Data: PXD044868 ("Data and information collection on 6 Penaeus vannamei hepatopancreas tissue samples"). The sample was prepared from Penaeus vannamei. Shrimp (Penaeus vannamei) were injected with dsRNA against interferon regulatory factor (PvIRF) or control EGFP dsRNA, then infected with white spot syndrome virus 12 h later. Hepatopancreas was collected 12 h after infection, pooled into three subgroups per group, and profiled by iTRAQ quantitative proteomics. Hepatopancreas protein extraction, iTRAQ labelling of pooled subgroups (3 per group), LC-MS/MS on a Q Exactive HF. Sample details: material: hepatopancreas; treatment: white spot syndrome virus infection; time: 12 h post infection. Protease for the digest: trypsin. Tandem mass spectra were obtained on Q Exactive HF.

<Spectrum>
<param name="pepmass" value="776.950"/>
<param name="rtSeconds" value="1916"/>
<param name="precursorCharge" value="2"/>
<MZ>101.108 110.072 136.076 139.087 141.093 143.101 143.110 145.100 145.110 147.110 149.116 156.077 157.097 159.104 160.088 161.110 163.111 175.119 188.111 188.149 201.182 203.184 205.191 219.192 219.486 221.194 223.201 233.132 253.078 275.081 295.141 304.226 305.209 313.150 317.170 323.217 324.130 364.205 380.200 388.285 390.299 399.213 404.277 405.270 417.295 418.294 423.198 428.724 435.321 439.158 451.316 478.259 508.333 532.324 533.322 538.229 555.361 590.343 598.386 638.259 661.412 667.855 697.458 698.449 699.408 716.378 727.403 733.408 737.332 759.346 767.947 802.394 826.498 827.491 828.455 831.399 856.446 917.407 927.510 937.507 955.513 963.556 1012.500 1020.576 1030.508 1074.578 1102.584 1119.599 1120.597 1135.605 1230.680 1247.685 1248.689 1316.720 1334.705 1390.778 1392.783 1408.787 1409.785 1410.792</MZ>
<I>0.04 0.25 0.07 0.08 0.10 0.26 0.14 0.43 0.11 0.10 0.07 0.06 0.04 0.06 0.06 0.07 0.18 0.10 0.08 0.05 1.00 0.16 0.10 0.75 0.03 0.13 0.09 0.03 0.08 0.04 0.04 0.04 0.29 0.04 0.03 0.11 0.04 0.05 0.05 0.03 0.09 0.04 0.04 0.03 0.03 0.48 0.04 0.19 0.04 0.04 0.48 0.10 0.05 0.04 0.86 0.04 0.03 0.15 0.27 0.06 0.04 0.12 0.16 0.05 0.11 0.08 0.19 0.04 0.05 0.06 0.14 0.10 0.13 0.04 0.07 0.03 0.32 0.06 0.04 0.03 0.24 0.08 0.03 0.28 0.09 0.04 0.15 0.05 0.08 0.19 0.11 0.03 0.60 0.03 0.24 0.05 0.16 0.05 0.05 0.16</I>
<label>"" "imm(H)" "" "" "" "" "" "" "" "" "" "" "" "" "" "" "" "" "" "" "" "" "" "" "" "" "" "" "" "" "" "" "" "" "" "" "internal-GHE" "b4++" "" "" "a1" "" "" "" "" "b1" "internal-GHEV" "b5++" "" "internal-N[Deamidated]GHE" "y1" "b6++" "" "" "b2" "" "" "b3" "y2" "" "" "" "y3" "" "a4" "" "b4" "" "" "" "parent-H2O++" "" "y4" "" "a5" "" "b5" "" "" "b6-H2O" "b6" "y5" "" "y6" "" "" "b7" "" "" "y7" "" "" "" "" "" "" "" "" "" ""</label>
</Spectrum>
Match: [iTRAQ8plex]-LN[Deamidated]GHEVFK[iTRAQ8plex]
Certainty: confident
Mods: an iTRAQ 8-plex tag on the N-terminus, deamidation on N2 and an iTRAQ 8-plex tag on K8; Formula: C57[13C]14H113N17[15N]2O19; Matched intensity: 39%; Bonds covered: 7 of 7; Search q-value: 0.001; Precursor neutral mass: 1551.885 Da; Stretches of unproven order: none